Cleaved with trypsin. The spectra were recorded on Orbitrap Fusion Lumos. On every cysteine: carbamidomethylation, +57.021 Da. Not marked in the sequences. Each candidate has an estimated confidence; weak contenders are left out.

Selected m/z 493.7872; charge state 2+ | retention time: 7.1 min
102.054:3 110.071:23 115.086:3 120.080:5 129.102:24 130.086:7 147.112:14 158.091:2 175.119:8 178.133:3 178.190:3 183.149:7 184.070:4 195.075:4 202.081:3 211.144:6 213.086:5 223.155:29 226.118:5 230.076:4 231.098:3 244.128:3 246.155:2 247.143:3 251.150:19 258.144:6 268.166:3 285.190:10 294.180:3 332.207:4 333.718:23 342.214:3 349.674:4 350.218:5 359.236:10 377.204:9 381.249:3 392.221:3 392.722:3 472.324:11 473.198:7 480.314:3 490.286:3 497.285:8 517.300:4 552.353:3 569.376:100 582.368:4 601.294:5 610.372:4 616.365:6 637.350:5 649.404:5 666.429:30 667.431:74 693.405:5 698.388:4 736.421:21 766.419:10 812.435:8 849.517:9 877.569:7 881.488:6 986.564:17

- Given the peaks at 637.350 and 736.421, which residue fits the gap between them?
  The two peaks differ by 99.071; this matches valine (V), residue mass 99.068.

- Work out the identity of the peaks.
  a2 (223.155); y1-H2O (129.102); imm. H (110.071); y6 (736.421); b2 (251.150); p (986.564); y1 (147.112); y3 (377.204); b4 (497.285); y1-NH3 (130.086); y2-H2O (258.144); y5 (637.350); b3 (350.218); imm. F (120.080); b6-H2O (693.405); b3-H2O (332.207); b5 (610.372); imm. E (102.054); y4 (490.286)

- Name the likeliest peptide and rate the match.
  HIVFLTEK - almost certain

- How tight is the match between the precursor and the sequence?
  With a calculated m/z of 493.7871, the error comes to +0.2 ppm.

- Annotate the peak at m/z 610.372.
  Assignment for m/z 610.372: b5, i.e. the first 5 residues (HIVFL), charge 1+.

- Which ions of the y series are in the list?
  y1, y3, y4, y5 and y6.

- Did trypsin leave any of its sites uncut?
  Missed sites: 0.